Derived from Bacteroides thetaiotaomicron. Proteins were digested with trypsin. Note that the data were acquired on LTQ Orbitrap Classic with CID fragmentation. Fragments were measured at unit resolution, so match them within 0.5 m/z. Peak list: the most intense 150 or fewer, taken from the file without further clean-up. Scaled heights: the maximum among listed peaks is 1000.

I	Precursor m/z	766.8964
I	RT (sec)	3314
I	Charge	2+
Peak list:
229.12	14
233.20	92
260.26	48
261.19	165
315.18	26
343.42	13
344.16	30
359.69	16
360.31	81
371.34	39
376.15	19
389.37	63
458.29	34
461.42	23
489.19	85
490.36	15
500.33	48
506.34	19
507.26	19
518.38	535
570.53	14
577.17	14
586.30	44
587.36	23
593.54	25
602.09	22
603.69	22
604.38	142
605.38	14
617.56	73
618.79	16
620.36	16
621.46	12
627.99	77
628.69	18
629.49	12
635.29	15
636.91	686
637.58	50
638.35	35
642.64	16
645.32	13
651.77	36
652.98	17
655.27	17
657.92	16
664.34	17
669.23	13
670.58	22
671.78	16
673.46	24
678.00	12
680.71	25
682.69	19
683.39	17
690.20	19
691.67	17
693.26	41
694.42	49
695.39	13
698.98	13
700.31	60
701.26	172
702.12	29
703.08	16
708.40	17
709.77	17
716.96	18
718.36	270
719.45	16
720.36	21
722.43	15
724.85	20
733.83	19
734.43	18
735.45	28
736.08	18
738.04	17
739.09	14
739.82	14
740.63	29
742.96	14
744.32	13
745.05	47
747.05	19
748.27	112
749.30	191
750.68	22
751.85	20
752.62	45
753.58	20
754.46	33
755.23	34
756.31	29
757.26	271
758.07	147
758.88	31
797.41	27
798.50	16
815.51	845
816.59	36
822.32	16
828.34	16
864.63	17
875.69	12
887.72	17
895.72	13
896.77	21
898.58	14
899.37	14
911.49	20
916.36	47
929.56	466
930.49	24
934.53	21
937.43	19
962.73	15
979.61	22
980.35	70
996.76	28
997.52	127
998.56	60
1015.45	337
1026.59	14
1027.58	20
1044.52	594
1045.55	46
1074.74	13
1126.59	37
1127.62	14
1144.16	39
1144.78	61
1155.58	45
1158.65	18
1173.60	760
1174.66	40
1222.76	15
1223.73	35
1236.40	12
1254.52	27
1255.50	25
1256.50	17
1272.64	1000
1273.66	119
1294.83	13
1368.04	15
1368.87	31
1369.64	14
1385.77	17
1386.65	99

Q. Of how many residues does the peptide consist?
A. 13 residues long.

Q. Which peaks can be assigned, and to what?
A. 260.26 [y2], 389.37 [y3], 518.38 [y4], 815.51 [y7], 929.56 [y8], 1044.52 [y9], 1173.60 [y10], 1272.64 [y11], 636.91 [y11^2+], 261.19 [b2], 360.31 [b3], 489.19 [b4], 604.38 [b5], 1015.45 [b9], 1273.66 [b11], 1386.65 [b12], 371.34 [y3-18], 500.33 [y4-18], 1027.58 [y9-17], 1155.58 [y10-18], 586.30 [b5-18], 701.26 [b6-17], 997.52 [b9-18], 1126.59 [b10-18], 233.20 [a2], 718.36 [b6 or y6], 490.36 [b4 13C], 605.38 [b5 13C], 702.12 [b6-17 13C], 816.59 [y7 13C], 930.49 [y8 13C], 1045.55 [y9 13C], 1174.66 [y10 13C]

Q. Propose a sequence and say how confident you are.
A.
#1 FIVEDNPTVEELK (99%)